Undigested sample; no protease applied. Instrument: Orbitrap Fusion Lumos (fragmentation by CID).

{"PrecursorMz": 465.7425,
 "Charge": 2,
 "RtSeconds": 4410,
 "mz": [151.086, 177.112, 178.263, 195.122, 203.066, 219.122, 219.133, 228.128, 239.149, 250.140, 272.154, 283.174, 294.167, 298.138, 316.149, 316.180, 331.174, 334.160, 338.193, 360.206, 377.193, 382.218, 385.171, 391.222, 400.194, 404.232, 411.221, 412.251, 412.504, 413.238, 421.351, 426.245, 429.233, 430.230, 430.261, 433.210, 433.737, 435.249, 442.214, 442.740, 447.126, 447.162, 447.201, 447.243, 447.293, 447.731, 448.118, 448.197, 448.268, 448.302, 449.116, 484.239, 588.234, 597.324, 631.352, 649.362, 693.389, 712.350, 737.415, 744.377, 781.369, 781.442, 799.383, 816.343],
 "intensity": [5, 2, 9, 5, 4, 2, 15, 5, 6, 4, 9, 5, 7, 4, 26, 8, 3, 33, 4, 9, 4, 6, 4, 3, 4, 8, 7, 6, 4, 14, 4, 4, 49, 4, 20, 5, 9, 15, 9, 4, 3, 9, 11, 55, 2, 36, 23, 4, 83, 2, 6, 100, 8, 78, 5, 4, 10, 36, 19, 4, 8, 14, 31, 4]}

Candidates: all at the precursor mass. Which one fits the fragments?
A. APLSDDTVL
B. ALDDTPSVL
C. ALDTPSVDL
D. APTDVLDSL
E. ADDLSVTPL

The peptide is APTDVLDSL (D). How many b and y ions match? 3 for A, 1 for B, 1 for C, 8 for D and 1 for E.

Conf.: firm
Fragment assignments: b5 at 484.24, b6 at 597.32, y4 at 447.24, y4-H2O at 429.23, b7 at 712.35, y3 at 334.16, b8 at 799.38, y3-H2O at 316.15, y2 at 219.13, b8-H2O at 781.37, b2-H2O at 151.09, int DS at 203.07, y7-H2O at 744.38, b4 at 385.17